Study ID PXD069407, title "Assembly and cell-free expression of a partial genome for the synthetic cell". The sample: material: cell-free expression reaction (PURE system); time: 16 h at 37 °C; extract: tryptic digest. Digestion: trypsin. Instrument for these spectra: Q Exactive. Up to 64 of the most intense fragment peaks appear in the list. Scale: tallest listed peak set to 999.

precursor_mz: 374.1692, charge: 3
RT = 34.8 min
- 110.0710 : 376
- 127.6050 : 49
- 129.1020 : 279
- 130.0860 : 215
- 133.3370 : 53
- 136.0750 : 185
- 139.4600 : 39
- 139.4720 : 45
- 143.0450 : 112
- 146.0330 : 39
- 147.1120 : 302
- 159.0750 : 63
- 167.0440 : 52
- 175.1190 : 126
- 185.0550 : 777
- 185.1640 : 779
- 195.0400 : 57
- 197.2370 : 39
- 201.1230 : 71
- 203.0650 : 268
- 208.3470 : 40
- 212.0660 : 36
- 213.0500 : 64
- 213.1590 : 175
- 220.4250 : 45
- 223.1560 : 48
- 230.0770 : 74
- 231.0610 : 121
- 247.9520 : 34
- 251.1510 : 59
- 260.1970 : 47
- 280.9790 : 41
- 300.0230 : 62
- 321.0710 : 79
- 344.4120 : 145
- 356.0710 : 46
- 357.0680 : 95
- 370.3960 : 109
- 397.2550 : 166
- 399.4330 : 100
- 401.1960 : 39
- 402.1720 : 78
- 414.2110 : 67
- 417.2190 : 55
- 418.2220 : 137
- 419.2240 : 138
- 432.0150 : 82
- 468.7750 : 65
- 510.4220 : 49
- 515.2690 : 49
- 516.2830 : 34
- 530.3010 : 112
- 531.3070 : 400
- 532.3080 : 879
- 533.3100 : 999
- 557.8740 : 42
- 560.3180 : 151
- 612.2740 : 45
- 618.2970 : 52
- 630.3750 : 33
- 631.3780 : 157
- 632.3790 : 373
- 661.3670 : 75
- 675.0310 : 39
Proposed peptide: DDDNTYHLK
Reliability: firm, 99%
Chemical formula: C47H69N13O19; Precursor mass error: +2.2 ppm; Explained intensity: 24%; Bonds covered: 6 of 8; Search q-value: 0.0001; Protein match: CDP-diacylglycerol--serine O-phosphatidyltransferase PssA (pssA, P23830); Location: 351-359; Neutral mass: 1119.486 Da
Peaks accounted for:
- y1, 147.1120
- y2, 260.1970
- y3, 397.2550
- y4, 560.3180
- y5, 661.3670
- b2, 231.0610
- y1-H2O, 129.1020
- y1-NH3, 130.0860
- b2-H2O, 213.0500
- a2, 203.0650
- int. YHL, 414.2110
- immonium H, 110.0710
- immonium Y, 136.0750